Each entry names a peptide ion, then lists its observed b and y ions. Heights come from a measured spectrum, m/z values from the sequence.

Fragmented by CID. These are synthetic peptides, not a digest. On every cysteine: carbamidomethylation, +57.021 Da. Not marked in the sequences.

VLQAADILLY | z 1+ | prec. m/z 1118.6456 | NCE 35
<pre>
1019.58 , 1 [y9]
937.57 , 100 [b9]
824.49 , 51 [b8]
778.43 , 1 [y7]
711.40 , 19 [b7]
707.40 , 2 [y6]
598.32 , 4 [b6]
</pre>

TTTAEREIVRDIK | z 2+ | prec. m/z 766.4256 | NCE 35
<pre>
1001.53 , 4 [b9]
902.46 , 4 [b8]
872.52 , 2 [y7]
789.37 , 4 [b7]
743.48 , 6 [y6]
693.37 , 16 [b12++]
660.33 , 4 [b6]
636.83 , 100 [b11++]
614.85 , 6 [y10++]
579.32 , 12 [b10++]
514.81 , 12 [y8++]
</pre>

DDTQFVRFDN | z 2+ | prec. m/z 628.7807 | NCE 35
<pre>
1141.53 , 3 [y9]
1124.50 , 37 [b9]
1026.50 , 3 [y8]
1009.47 , 17 [b8]
925.45 , 8 [y7]
862.41 , 47 [b7]
797.39 , 42 [y6]
706.30 , 61 [b6]
650.33 , 35 [y5]
607.24 , 37 [b5]
571.27 , 10 [y9++]
562.75 , 27 [b9++]
551.26 , 100 [y4]
513.75 , 16 [y8++]
505.24 , 9 [b8++]
463.23 , 3 [y7++]
460.17 , 8 [b4]
395.16 , 21 [y3]
332.11 , 6 [b3]
248.09 , 5 [y2]
231.06 , 4 [b2]
</pre>

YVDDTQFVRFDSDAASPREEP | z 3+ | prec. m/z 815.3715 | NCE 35
<pre>
1173.50 , 2 [y11]
1165.02 , 56 [b20++]
1141.02 , 4 [y20++]
1124.54 , 7 [b9]
1100.50 , 3 [b19++]
1091.49 , 100 [y19++]
1058.47 , 7 [y10]
1033.97 , 13 [y18++]
976.46 , 16 [y17++]
971.44 , 4 [y9]
968.44 , 12 [b8]
957.93 , 3 [b17++]
925.94 , 22 [y16++]
909.40 , 38 [b16++]
869.37 , 10 [b7]
865.89 , 25 [b15++]
861.91 , 40 [y15++]
856.42 , 15 [y8]
830.37 , 16 [b14++]
794.85 , 19 [b13++]
788.37 , 28 [y14++]
785.38 , 36 [y7]
738.84 , 48 [y13++]
737.34 , 11 [b12++]
722.30 , 15 [b6]
714.34 , 36 [y6]
693.82 , 15 [b11++]
660.79 , 2 [y12++]
636.31 , 3 [b10++]
627.31 , 31 [y5]
594.24 , 5 [b5]
562.77 , 5 [b9++]
530.26 , 2 [y4]
529.74 , 3 [y10++]
493.19 , 5 [b4]
428.71 , 2 [y8++]
378.17 , 2 [b3]
314.16 , 3 [y5++]
263.14 , 7 [b2]
</pre>

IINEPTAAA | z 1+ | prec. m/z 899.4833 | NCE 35
<pre>
810.44 , 100 [b8]
739.40 , 59 [b7]
673.32 , 10 [y7]
668.36 , 3 [b6]
567.31 , 6 [b5]
559.27 , 4 [y6]
470.26 , 3 [b4]
430.23 , 25 [y5]
341.22 , 3 [b3]
</pre>

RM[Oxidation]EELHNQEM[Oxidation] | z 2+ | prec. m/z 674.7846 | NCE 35
<pre>
1054.47 , 10 [b8]
926.41 , 25 [b7]
812.37 , 50 [b6]
787.34 , 13 [y6]
675.31 , 3 [b5]
596.73 , 12 [y9++]
592.26 , 100 [b9++]
562.23 , 20 [b4]
537.20 , 18 [y4]
527.74 , 32 [b8++]
463.71 , 12 [b7++]
433.19 , 3 [b3]
423.15 , 5 [y3]
406.69 , 3 [b6++]
</pre>